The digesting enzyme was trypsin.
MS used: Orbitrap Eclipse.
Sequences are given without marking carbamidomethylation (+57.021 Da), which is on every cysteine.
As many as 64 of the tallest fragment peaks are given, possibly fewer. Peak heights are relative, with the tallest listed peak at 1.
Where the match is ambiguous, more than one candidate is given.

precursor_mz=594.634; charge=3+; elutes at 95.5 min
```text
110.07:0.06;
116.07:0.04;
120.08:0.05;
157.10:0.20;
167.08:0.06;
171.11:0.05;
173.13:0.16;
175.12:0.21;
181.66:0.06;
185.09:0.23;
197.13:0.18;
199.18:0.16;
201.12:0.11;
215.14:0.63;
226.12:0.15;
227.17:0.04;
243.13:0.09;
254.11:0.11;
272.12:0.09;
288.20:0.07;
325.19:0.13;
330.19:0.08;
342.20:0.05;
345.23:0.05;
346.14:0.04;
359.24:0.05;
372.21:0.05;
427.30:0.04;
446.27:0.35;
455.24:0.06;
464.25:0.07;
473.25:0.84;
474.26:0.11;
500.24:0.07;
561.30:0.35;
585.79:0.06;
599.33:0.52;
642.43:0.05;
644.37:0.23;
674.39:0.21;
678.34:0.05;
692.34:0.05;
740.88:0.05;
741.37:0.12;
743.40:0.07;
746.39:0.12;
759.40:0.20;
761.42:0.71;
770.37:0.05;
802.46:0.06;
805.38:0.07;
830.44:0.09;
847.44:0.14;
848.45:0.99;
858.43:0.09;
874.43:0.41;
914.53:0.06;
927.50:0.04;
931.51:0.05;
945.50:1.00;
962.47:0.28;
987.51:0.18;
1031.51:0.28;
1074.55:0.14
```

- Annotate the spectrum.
  - y_1, 175.12
- y_2, 288.20
- y_3, 359.24
- y_4, 446.27
- y_5, 561.30
- y_6, 674.39
- y_7, 761.42
- y_8, 848.45
- y_9, 945.50
- y_9(2+), 473.25
- y_7-H2O(2+), 372.21
- y_8-H2O, 830.44
- y_9-H2O, 927.50
- y_9-H2O(2+), 464.25
- internal-PS-CO, 157.10
- internal-PS-H2O, 167.08
- internal-SL-CO, 173.13
- internal-PS, 185.09
- internal-SL, 201.12
- internal-EL-CO, 215.14
- internal-EL, 243.13
- internal-PSS-H2O, 254.11
- internal-PSS, 272.12
- internal-PSSLD, 500.24

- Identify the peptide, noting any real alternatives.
  AM[Oxidation]GYRELPSSLDSALR, probability 99%

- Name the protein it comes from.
  Glutamine synthetase (glnA2, P9WN37), residues 385 to 400.

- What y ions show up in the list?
  y1, y2, y3, y4, y5, y6, y7, y8 and y9.